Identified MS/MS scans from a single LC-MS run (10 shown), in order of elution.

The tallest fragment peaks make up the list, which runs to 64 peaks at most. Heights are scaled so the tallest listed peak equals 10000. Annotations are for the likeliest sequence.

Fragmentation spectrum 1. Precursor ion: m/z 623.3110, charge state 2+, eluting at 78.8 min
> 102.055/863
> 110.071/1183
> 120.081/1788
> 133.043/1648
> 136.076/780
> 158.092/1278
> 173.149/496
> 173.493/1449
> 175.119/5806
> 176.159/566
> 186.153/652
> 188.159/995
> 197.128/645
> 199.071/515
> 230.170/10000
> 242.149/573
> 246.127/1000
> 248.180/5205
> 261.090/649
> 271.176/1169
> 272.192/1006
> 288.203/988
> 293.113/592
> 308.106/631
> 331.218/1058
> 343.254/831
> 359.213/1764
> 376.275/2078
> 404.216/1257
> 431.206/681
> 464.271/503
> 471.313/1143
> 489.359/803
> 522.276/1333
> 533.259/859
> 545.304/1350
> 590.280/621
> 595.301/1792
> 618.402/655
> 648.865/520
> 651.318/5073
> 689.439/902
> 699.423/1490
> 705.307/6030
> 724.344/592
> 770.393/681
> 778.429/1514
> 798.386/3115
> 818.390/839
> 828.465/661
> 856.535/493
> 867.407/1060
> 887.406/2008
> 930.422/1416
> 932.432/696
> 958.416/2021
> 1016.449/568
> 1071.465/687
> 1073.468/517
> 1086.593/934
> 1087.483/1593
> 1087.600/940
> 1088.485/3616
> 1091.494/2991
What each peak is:
175.119: y1 +R
288.203: y2 +I
595.301: y4 +FC(+57.02)
724.344: y5 +E
887.406: y6 +Y
359.213: b1 +(+229.16)-E
522.276: b2 +Y
651.318: b3 +E
798.386: b4 +F
958.416: b5 +C(+57.02)
158.092: y1-NH3
271.176: y2-NH3
431.206: y3-NH3
331.218: a1
770.393: a4
930.422: a5
102.055: immonium E
120.081: immonium F
133.043: immonium C(cam)
136.076: immonium Y
230.170: tag ion
Proposed sequence: (+229.16)-EYEFC(+57.02)IR (firm)

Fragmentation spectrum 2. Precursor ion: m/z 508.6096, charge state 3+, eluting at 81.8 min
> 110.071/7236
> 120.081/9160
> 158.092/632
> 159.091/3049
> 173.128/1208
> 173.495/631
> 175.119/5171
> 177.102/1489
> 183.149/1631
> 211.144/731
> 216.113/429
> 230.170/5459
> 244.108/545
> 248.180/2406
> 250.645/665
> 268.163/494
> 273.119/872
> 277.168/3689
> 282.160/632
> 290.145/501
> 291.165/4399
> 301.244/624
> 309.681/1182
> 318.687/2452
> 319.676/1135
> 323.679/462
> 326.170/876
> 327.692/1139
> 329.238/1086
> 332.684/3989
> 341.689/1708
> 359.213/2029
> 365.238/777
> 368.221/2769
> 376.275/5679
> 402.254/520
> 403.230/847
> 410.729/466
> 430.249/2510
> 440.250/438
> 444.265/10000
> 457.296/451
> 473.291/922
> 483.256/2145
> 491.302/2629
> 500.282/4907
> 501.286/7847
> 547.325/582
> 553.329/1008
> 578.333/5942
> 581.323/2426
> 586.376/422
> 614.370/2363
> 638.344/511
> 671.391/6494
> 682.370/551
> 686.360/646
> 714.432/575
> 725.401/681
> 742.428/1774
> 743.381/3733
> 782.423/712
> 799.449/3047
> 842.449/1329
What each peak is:
175.119: y1 +R
290.145: y2 +D
403.230: y3 +L
500.282: y4 +P
250.645: y4++
686.360: y5 +W
743.381: y6 +G
842.449: y7 +V
329.238: b1 +(+229.16)-V
444.265: b2 +D
581.323: b3 +H
291.165: b3++
682.370: b4 +T
341.689: b4++
158.092: y1-NH3
273.119: y2-NH3
483.256: y4-NH3
282.160: b3-H2O++
332.684: b4-H2O++
410.729: b6-H2O++
301.244: a1
553.329: a3
183.149: int(PL-CO)
211.144: int(PL)
216.113: int(GW-CO)
244.108: int(GW)
326.170: int(PLD)
110.071: immonium H
159.091: immonium W
230.170: tag ion
Proposed sequence: (+229.16)-VDHTVGWPLDR (firm)
Probable second peptide in the scan: (+229.16)-EAALGAGFSDK(+229.16)/3 at m/z 508.62, with y1 376.275, b2 430.249, y2 491.302, b3 501.286, y3 578.333, b4 614.370, b5 671.391, y4 725.401, b6 742.428, y5 782.423, b7 799.449

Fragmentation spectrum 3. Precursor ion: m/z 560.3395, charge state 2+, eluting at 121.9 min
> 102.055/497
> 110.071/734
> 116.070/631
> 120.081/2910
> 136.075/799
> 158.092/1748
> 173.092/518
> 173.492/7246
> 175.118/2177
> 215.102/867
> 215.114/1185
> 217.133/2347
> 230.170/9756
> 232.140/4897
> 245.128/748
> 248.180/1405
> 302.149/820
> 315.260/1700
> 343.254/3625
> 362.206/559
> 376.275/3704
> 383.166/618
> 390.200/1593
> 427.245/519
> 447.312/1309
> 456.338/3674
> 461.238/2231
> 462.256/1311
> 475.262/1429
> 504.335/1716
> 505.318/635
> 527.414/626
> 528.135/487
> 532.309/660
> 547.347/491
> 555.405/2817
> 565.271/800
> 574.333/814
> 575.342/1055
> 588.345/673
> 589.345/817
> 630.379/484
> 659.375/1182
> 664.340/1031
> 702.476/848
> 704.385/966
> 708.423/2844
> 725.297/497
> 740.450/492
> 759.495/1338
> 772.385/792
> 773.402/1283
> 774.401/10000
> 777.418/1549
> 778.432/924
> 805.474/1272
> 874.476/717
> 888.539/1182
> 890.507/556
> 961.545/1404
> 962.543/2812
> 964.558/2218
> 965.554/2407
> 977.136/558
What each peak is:
175.118: y1 +R
232.140: y2 +G
565.271: y5 +FGE
664.340: y6 +V
777.418: y7 +L
343.254: b1 +(+229.16)-L
456.338: b2 +L
555.405: b3 +V
702.476: b4 +F
759.495: b5 +G
888.539: b6 +E
158.092: y1-NH3
215.114: y2-NH3
315.260: a1
527.414: a3
102.055: immonium E
120.081: immonium F
230.170: tag ion
Proposed sequence: (+229.16)-LLVFGEGR (firm)
Probable second peptide in the scan: (+229.16)-C(+57.02)AVVDVPFGGAK(+229.16)/3 at m/z 559.98, with y1 376.275, y2 447.312, b2 461.238, y3 504.335, b4 659.375, y5 708.423, b5 774.401, y6 805.474

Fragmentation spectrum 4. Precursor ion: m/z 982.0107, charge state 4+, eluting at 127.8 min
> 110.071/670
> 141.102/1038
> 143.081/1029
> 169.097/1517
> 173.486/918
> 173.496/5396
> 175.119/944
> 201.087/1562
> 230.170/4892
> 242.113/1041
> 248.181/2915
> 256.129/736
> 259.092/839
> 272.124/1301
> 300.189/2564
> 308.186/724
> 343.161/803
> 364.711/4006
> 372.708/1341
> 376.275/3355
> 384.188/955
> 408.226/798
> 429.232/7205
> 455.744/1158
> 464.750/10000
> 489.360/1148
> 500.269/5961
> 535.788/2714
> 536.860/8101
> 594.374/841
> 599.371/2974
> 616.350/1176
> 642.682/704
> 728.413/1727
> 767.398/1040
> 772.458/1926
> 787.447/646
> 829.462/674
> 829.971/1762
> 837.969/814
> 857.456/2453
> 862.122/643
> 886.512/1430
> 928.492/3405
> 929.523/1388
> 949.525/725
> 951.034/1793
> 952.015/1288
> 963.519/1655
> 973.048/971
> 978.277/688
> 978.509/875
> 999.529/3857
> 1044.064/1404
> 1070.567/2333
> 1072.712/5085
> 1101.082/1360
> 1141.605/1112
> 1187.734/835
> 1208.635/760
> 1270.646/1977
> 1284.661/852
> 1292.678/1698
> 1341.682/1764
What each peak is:
376.275: y1 +K(+229.16)
489.360: y2 +L
1072.712: y5 +PEK(+229.16)
536.860: y5++
1187.734: y6 +D
594.374: y6++
772.458: y9++ +NLE
829.971: y10++ +D
886.512: y11++ +L
951.034: y12++ +E
1044.064: y14++ +GE
1101.082: y15++ +N
1208.635: y17++ +SQ
1292.678: y19++ +PA
862.122: y19+++
242.113: b2 +(+42.01)-AQ
599.371: b3 +K(+229.16)
300.189: b3++
728.413: b4 +E
364.711: b4++
857.456: b5 +E
429.232: b5++
928.492: b6 +A
464.750: b6++
999.529: b7 +A
500.269: b7++
1070.567: b8 +A
535.788: b8++
1141.605: b9 +A
1270.646: b10 +E
1341.682: b11 +A
455.744: b6-H2O++
829.462: a5
141.102: int(AP-CO)
143.081: int(AA)
169.097: int(AP)
201.087: int(EA)
256.129: int(PAS)
259.092: int(EE)
272.124: int(EAA)
343.161: int(LDN)
384.188: int(PASQ)
616.350: int(K(+229.16)EE)
230.170: tag ion
Proposed sequence: (+42.01)-AQK(+229.16)EEAAAAEAPASQNGEELDNLEDPEK(+229.16)LK(+229.16) (firm)

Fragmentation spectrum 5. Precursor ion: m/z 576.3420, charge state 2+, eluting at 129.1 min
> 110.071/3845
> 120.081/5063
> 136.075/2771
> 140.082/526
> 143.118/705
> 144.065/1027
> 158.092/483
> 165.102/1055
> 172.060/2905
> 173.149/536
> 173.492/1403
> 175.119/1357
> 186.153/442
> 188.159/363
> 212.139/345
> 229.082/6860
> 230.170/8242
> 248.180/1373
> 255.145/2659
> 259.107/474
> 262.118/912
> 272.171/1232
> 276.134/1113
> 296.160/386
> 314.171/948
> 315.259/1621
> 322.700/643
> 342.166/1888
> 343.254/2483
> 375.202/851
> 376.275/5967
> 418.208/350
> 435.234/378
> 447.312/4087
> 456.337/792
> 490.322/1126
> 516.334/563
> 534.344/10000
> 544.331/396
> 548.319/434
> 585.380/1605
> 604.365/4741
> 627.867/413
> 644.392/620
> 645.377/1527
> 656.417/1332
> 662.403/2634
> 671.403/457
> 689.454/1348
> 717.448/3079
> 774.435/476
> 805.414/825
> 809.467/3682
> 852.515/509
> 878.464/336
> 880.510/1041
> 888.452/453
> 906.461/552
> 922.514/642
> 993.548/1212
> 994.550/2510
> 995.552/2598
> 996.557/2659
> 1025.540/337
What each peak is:
175.119: y1 +R
272.171: y2 +P
435.234: y3 +Y
548.319: y4 +L
343.254: b1 +(+229.16)-I
490.322: b2 +F
604.365: b3 +N
717.448: b4 +L
880.510: b5 +Y
158.092: y1-NH3
255.145: y2-NH3
418.208: y3-NH3
315.259: a1
689.454: a4
852.515: a5
375.202: int(FNL)
120.081: immonium F
136.075: immonium Y
230.170: tag ion
Proposed sequence: (+229.16)-IFNLYPR (firm)

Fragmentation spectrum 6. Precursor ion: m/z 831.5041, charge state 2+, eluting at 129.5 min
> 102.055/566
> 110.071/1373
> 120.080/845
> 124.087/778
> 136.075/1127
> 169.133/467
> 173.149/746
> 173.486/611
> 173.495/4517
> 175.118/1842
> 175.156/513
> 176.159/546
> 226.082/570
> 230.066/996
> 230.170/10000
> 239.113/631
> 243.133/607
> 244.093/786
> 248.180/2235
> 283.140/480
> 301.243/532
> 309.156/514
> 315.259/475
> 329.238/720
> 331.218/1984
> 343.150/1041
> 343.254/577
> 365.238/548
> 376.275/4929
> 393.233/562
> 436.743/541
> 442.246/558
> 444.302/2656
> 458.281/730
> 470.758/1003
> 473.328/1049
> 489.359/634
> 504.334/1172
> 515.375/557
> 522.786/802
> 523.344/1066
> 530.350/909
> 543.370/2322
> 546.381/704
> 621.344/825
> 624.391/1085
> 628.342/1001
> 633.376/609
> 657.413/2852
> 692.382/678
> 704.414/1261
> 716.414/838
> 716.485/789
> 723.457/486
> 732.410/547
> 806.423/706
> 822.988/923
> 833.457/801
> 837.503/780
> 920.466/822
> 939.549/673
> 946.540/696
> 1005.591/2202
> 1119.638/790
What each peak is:
376.275: y1 +K(+229.16)
523.344: y2 +F
624.391: y3 +T
723.457: y4 +V
837.503: y5 +N
1005.591: y7 +PA
1119.638: y8 +N
331.218: b1 +(+229.16)-T
444.302: b2 +L
543.370: b3 +V
657.413: b4 +N
939.549: b7 +PAN
515.375: a3
822.988: parent-NH3++
283.140: int(NPA)
120.080: immonium F
230.170: tag ion
Proposed sequence: (+229.16)-TLVNPANVTFK(+229.16) (firm)

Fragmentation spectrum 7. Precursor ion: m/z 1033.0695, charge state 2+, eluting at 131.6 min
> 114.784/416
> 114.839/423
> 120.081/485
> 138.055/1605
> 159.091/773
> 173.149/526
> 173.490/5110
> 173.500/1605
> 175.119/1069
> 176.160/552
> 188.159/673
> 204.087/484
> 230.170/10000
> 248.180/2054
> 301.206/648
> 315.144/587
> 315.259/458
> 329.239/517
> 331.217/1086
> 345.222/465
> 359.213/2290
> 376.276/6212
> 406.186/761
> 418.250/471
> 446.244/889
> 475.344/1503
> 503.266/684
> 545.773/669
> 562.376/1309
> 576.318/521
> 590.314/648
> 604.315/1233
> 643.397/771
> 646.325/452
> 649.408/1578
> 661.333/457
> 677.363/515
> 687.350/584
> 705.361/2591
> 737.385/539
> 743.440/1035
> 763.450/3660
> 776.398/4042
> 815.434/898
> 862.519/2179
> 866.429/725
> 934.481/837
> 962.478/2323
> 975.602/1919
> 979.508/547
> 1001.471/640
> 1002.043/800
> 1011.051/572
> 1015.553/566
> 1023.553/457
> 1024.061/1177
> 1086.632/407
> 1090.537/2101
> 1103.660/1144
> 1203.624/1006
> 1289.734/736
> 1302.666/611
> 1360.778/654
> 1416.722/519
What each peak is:
376.276: y1 +K(+229.16)
475.344: y2 +V
562.376: y3 +S
649.408: y4 +S
763.450: y5 +N
862.519: y6 +V
975.602: y7 +L
1103.660: y8 +Q
1289.734: y9 +W
1360.778: y10 +A
359.213: b1 +(+229.16)-E
446.244: b2 +S
503.266: b3 +G
604.315: b4 +T
705.361: b5 +T
776.398: b6 +A
962.478: b7 +W
1090.537: b8 +Q
1203.624: b9 +L
1416.722: b11 +VN
1086.632: y8-NH3
687.350: b5-H2O
331.217: a1
418.250: a2
576.318: a4
677.363: a5
934.481: a7
1024.061: parent-H2O++
315.144: int(WQ)
159.091: immonium W
230.170: tag ion
Proposed sequence: (+229.16)-ESGTTAWQLVNSSVK(+229.16) (firm)

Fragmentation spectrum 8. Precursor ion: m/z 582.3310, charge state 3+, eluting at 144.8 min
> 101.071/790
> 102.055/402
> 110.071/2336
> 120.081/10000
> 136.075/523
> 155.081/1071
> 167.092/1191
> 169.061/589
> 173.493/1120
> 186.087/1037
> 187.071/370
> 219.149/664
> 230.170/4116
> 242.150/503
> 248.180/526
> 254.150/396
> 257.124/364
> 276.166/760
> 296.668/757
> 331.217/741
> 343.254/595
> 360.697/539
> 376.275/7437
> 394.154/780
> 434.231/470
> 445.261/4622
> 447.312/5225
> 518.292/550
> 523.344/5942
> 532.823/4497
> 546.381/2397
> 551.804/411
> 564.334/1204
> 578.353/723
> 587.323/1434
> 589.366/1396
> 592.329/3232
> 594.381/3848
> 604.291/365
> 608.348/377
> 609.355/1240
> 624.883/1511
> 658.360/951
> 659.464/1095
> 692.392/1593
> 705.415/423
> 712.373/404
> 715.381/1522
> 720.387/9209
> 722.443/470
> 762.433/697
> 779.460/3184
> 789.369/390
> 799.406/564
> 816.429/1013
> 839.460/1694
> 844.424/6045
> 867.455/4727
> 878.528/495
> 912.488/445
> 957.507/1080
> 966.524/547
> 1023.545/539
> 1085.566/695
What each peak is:
376.275: y1 +K(+229.16)
523.344: y2 +F
594.381: y3 +A
722.443: y4 +Q
779.460: y5 +G
878.528: y6 +V
331.217: b1 +(+229.16)-T
445.261: b2 +N
592.329: b3 +F
720.387: b4 +Q
867.455: b5 +F
966.524: b6 +V
1023.545: b7 +G
705.415: y4-NH3
762.433: y5-NH3
564.334: a3
692.392: a4
839.460: a5
186.087: int(GQ)
257.124: int(GQA)
101.071: immonium Q
120.081: immonium F
230.170: tag ion
Proposed sequence: (+229.16)-TNFQFVGQAFK(+229.16) (firm)
Probable second peptide in the scan: (+229.16)-LEDAGEIQLVAK(+229.16)/3 at m/z 582.01, with y2 447.312, y3 546.381, b3 587.323, b4 658.360, y4 659.464, b5 715.381, b6 844.424, b7 957.507, b8 1085.566

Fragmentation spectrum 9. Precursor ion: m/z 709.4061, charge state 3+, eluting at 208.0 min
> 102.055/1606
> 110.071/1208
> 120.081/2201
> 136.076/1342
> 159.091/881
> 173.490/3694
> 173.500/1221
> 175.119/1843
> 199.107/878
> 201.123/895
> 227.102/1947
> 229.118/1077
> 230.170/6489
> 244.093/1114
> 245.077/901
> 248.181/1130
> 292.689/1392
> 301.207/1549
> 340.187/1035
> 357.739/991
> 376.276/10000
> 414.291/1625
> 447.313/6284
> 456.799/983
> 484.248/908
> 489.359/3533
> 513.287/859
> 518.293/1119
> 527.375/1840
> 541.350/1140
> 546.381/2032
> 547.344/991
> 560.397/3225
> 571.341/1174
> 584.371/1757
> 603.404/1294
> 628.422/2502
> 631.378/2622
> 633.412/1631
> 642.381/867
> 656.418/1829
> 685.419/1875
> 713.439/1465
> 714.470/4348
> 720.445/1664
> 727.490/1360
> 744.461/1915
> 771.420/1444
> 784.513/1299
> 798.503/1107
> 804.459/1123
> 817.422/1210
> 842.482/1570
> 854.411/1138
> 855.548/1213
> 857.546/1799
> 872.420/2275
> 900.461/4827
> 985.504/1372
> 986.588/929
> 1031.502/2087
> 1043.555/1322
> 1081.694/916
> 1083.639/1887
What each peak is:
175.119: y1 +R
518.293: y4 +LTE
631.378: y5 +I
744.461: y6 +L
857.546: y7 +I
986.588: y8 +E
1083.639: y9 +P
301.207: b1 +(+229.16)-A
414.291: b2 +L
527.375: b3 +L
656.418: b4 +E
713.439: b5 +G
842.482: b6 +E
1043.555: b8 +SN
628.422: a4
102.055: immonium E
230.170: tag ion
Proposed sequence: (+229.16)-ALLEGESNPEILILTER (good)
Probable second peptide in the scan: (+229.16)-NVQAEEMVEFSSGLK(+229.16)/3 at m/z 709.38, with y1 376.276, y2 489.359, y3 546.381, b3 571.341, y4 633.412, b4 642.381, y5 720.445, b5 771.420, b6 900.461, b7 1031.502

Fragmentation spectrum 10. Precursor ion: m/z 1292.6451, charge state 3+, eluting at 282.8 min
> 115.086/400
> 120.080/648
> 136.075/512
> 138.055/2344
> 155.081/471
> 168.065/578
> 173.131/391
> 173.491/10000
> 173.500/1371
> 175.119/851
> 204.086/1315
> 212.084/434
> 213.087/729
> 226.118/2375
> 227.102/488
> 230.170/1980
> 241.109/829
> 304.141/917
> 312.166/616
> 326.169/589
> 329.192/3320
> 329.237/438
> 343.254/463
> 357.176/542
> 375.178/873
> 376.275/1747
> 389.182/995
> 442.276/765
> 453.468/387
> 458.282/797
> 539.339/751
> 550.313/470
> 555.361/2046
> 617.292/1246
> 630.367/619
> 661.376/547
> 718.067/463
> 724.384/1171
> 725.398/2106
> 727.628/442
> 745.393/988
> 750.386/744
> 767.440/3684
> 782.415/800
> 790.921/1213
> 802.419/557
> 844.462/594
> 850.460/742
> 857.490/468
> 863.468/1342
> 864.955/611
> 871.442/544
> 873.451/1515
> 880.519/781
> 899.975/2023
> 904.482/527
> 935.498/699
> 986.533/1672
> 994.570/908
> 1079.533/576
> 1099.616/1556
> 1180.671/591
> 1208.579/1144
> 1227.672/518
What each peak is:
175.119: y1 +R
329.192: y3 +PG
442.276: y4 +L
555.361: y5 +L
767.440: y7 +PD
880.519: y8 +I
994.570: y9 +N
1180.671: y11 +SV
329.237: b1 +(+229.16)-V
458.282: b2 +E
750.386: b4 +YE
863.468: b5 +L
1079.533: b7 +SE
1208.579: b8 +E
312.166: y3-NH3
326.169: int(DLP)
357.176: int(PSTA)
389.182: int(PQY)
617.292: int(PQYLD)
136.075: immonium Y
230.170: tag ion
Proposed sequence: (+229.16)-VEYELSEEGDEPQYLDLPSTATSVNIPDLLPGR (good)

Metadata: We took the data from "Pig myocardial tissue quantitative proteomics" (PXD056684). Species sampled: Sus scrofa domesticus. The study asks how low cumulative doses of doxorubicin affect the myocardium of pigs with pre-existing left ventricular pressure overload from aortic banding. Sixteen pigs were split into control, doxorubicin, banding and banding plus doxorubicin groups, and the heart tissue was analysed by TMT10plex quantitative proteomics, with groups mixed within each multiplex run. Protein digestion was performed with trypsin. Instrument: Orbitrap Fusion, HCD.